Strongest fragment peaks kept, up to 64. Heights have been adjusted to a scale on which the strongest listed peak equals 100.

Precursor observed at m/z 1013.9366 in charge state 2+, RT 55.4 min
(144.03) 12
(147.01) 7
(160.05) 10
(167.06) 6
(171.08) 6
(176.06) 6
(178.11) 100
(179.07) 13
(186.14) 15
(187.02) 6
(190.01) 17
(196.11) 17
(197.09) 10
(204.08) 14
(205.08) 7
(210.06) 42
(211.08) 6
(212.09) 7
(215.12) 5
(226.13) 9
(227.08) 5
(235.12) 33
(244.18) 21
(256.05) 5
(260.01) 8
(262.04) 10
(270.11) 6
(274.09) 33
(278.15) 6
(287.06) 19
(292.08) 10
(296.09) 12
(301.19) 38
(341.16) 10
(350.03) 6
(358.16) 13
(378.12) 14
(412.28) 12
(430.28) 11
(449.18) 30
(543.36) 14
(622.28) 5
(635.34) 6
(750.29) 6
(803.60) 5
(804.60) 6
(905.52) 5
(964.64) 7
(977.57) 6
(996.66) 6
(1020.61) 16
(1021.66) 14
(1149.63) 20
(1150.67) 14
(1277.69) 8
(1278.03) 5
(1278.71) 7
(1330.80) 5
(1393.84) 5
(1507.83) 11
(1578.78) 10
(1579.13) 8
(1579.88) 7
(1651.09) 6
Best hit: [Carbamidomethyl]-C[Carbamidomethyl]C[Carbamidomethyl]AADDKEGC[Carbamidomethyl]FLLEGPK (confidence 0.90)
Modified residues: carbamidomethylation on the N-terminus, carbamidomethylation on C1, carbamidomethylation on C2 and carbamidomethylation on C10
Chemical formula: C83H131N23O30S3
Precursor mass error: -0.4 ppm
Share of listed intensity explained: 33%
Interpreted peaks:
(144.03) 12 "none"
(147.01) 7 "none"
(160.05) 10 "none"
(167.06) 6 "none"
(171.08) 6 "none"
(176.06) 6 "none"
(178.11) 100 "none"
(179.07) 13 "none"
(186.14) 15 "none"
(187.02) 6 "none"
(190.01) 17 "a1"
(196.11) 17 "none"
(197.09) 10 "none"
(204.08) 14 "none"
(205.08) 7 "none"
(210.06) 42 "none"
(211.08) 6 "none"
(212.09) 7 "none"
(215.12) 5 "none"
(226.13) 9 "y2-H2O"
(227.08) 5 "none"
(235.12) 33 "none"
(244.18) 21 "y2"
(256.05) 5 "none"
(260.01) 8 "none"
(262.04) 10 "none"
(270.11) 6 "none"
(274.09) 33 "none"
(278.15) 6 "none"
(287.06) 19 "none"
(292.08) 10 "none"
(296.09) 12 "none"
(301.19) 38 "y3"
(341.16) 10 "none"
(350.03) 6 "a2"
(358.16) 13 "none"
(378.12) 14 "b2"
(412.28) 12 "y4-H2O"
(430.28) 11 "y4"
(449.18) 30 "b3"
(543.36) 14 "y5"
(622.28) 5 "none"
(635.34) 6 "b5"
(750.29) 6 "b6"
(803.60) 5 "y7"
(804.60) 6 "none"
(905.52) 5 "y16++"
(964.64) 7 "none"
(977.57) 6 "none"
(996.66) 6 "none"
(1020.61) 16 "y9"
(1021.66) 14 "none"
(1149.63) 20 "y10"
(1150.67) 14 "y10 isotope"
(1277.69) 8 "y11"
(1278.03) 5 "none"
(1278.71) 7 "none"
(1330.80) 5 "none"
(1393.84) 5 "none"
(1507.83) 11 "y13"
(1578.78) 10 "y14"
(1579.13) 8 "none"
(1579.88) 7 "none"
(1651.09) 6 "none"

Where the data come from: Digestion was done with trypsin. Ions fragmented via HCD. Low-resolution MS/MS; allow 0.5 m/z on fragment masses.